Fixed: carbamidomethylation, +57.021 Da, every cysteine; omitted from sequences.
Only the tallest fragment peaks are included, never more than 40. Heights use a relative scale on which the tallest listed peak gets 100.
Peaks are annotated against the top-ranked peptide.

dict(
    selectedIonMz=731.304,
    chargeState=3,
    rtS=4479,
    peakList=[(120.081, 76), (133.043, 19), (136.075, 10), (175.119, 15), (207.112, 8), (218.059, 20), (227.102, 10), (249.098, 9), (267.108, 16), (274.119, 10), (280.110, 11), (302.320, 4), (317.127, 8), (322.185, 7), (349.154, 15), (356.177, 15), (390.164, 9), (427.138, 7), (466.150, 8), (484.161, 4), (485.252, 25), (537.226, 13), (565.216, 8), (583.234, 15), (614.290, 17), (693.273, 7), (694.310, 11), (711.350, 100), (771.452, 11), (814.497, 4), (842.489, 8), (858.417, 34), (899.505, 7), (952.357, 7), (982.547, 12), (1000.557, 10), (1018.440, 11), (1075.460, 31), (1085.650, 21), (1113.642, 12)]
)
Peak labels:
mz,ion
120.081,immonium F
133.043,immonium C(cam)
136.075,immonium Y
175.119,y1
218.059,int(CG)
227.102,int(PE)
249.098,b2-H2O
267.108,b2
317.127,int(CGV)
322.185,y2
356.177,y5²⁺
390.164,int(PEY)
427.138,b3
466.150,b4-H2O
484.161,b4
485.252,y3
565.216,b5-H2O
583.234,b5
614.290,y4
693.273,b6-H2O
694.310,y5-NH3
711.350,y5
858.417,y6
952.357,b9-H2O
1018.440,y7
1075.460,y8
ID: EHCGVQN[Deamidated]GSFGCFPEYFR (0.98)
Elemental formula: C96H130N26O30S2; Monoisotopic mass: 2190.8888 Da; Intensity explained: 77%; Cleavages seen: 12 of 17; Organism: Mus musculus; Observed mass: 2190.890 Da; Residues the ladder does not order: E1-H2, Q6-F10

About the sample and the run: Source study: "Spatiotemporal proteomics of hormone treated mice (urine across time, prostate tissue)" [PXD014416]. The sample derives from Mus musculus. Sample conditions: material: prostate; treatment: untreated; time: 8 weeks. Proteolysis: trypsin. Run on Q Exactive, fragmented with HCD.